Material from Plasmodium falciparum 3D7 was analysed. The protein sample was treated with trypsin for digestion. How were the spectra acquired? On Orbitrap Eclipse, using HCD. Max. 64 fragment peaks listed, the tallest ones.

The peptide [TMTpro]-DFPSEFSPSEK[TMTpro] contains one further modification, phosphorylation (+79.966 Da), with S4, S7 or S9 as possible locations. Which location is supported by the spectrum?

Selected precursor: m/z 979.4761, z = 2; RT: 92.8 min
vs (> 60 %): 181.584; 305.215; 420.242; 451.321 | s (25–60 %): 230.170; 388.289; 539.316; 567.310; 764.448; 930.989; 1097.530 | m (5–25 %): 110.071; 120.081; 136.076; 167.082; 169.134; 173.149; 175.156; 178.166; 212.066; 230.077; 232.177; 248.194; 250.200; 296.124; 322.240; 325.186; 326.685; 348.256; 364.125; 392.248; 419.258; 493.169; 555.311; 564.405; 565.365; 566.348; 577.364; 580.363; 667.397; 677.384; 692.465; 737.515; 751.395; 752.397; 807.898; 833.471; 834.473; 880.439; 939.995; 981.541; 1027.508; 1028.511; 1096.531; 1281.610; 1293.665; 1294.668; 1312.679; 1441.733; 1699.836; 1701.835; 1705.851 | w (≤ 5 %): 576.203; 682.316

The evidence from y3 at 667.397 and y4 at 764.448 fits S7 and not S9. Checked against b4 at 751.395, b5 at 880.439 and b6 at 1027.508: S7 fits, no fit for S4. The site turns out to be S7: [TMTpro]-DFPSEFS[Phospho]PSEK[TMTpro].

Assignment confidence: 99%
Peak assignments: 451.32 y1, 420.24 b1, 305.22 whole tag, 764.45 y4, 567.31 b2, 539.32 a2, 880.44 b5, 1096.53 b7-H3PO4, 120.08 immonium F, 580.36 y2, 1293.67 y9-H3PO4, 751.40 b4, 667.40 y3, 392.25 a1, 833.47 y5-H3PO4, 1027.51 b6